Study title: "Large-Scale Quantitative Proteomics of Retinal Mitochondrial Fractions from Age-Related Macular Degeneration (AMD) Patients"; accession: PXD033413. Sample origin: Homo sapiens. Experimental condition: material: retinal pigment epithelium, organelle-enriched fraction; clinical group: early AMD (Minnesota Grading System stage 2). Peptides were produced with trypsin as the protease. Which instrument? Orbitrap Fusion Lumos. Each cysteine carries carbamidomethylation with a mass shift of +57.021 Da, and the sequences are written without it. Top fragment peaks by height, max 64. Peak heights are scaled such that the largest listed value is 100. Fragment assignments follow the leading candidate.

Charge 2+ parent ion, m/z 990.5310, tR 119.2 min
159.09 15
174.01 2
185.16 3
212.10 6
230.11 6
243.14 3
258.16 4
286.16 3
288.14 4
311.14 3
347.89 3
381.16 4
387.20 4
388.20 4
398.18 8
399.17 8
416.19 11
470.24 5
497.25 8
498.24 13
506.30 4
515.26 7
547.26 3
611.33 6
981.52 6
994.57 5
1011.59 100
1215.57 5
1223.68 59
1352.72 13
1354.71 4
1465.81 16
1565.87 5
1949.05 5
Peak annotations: 1011.59: y10, 506.30: y10 2+, 1223.68: y12 +PD, 1352.72: y13 +E, 1465.81: y14 +L, 230.11: b2 +QT, 416.19: b3 +W, 515.26: b4 +V, 994.57: y10-NH3, 212.10: b2-H2O, 398.18: b3-H2O, 399.17: b3-NH3, 497.25: b4-H2O, 498.24: b4-NH3, 388.20: a3, 243.14: LE internal, 258.16: WV-CO internal, 286.16: WV internal, 288.14: TW internal, 387.20: TWV internal, 159.09: Imm-W
Sequence: QTWVLEPDPGQGTAVLLR
Match confidence: very likely
Modifications: none
Formula: C89H142N24O27
Calculated mass: 1979.0476 Da
Share of listed intensity explained: 85%
Cleavages seen: 6 of 17
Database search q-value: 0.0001
Species: Homo sapiens